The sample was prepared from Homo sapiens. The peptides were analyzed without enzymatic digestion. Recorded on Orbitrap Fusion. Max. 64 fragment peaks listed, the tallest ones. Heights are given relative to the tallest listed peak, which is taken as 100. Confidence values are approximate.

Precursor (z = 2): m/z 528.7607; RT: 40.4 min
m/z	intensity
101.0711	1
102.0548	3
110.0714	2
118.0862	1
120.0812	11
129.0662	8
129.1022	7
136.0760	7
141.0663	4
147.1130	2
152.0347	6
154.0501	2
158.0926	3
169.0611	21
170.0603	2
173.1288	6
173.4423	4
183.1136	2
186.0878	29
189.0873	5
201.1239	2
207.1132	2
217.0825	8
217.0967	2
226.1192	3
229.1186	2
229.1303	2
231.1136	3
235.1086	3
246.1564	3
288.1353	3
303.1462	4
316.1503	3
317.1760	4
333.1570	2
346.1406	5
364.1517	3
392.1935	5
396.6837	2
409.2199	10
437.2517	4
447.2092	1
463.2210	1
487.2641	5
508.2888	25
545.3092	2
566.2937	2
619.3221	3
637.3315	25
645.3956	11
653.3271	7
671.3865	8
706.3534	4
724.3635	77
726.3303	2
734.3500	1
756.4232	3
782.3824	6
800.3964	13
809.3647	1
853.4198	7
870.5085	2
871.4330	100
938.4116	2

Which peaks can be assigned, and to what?
y2 +RA	246.16
y3 +Y	409.22
y4 +V	508.29
y5 +E	637.33
y6 +S	724.36
y7 +F	871.43
b2 +GQ	186.09
b3 +F	333.16
y2-NH3	229.13
y3-NH3	392.19
y5-H2O	619.32
y6-H2O	706.35
y7-H2O	853.42
b2-NH3	169.06
a2	158.09
internal SE-CO	189.09
internal EV-CO	201.12
internal FS-CO	207.11
internal SE	217.08
internal FS-H2O	217.10
internal EV	229.12
internal FS	235.11
internal SEV	316.15
internal FSE-H2O	346.14
internal FSE	364.15
internal FSEV	463.22
immonium Q	101.07
immonium E	102.05
immonium F	120.08
immonium Y	136.08

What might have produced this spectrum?
1) GQFSEVYRA (very strong)

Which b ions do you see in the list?
b2 and b3.

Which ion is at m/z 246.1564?
The ion y2 gives the peak at m/z 246.1564; it corresponds to the last 2 residues (RA), charge 1+.

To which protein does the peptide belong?
Serine/threonine-protein kinase Nek7 (NEK7, Q8TDX7), residues 43 to 51.

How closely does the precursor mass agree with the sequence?
The calculated m/z comes out at 528.7591, for an error of +3.1 ppm.